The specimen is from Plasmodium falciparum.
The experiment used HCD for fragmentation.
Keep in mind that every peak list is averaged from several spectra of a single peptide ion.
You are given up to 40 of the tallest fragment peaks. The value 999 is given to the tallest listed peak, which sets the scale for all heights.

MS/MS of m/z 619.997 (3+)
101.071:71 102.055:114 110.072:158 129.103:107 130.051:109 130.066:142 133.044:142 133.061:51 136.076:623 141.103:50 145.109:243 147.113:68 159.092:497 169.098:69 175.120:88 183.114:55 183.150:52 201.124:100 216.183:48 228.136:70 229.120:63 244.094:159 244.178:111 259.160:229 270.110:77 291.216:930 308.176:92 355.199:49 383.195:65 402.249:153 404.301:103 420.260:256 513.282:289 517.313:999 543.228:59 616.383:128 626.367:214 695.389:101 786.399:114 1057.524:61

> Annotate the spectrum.
immonium E 102.055
immonium C(cam) 133.044
intact tag 145.109
immonium W 159.092
int(DI-CO) 201.124
a1 216.183
int(DI) 229.120
b1 244.178
y3^2+ 259.160
int(PGD) 270.110
y1 291.216
int(PGDI) 383.195
y2-H2O 402.249
y2 420.260
b4 513.282
y3 517.313
int(PGDIC[+57.0215]) 543.228
y4 616.383
b5 626.367
b6 786.399

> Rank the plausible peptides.
[+144.1021]-VPGDIC[+57.0215]VNGWVPEK[+144.1021]
How sure: firm

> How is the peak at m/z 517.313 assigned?
The ion y3 accounts for m/z 517.313: the last 3 residues (PEK), charge 1+.

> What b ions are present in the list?
b1, b4, b5 and b6.